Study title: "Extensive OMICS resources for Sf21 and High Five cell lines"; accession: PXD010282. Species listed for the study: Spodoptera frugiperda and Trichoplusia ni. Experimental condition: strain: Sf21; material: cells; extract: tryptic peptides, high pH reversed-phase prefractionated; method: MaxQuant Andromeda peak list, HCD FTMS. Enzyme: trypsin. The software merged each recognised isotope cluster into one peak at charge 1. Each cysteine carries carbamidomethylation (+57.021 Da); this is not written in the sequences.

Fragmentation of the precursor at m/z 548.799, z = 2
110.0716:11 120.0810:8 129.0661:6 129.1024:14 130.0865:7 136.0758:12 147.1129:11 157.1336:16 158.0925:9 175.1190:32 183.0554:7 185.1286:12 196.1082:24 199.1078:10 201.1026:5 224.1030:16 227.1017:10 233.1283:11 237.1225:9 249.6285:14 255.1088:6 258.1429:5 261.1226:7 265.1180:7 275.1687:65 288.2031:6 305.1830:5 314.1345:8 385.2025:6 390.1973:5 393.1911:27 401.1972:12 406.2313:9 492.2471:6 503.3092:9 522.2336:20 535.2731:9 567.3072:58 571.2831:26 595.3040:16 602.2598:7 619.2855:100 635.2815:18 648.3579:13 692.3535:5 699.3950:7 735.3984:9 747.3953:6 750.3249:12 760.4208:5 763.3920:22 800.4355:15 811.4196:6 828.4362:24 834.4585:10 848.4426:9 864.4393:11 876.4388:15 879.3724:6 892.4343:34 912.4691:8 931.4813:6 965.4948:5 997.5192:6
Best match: IATYIETSAK (high)
Chemical formula: C49H81N11O17 | Backbone bonds with an ion: 7 of 9 | Neutral mass: 1095.583 Da | Residues whose order the peaks leave open: I1-A2, S8-A9
Peak assignments: 147.1129 is y1 | 305.1830 is y3 | 406.2313 is y4 | 535.2731 is y5 | 648.3579 is y6 | 811.4196 is y7 | 912.4691 is y8 | 185.1286 is b2 | 129.1024 is y1-H2O | 130.0865 is y1-NH3 | 965.4948 is y9-H2O | 157.1336 is a2 | 136.0758 is imm(Y)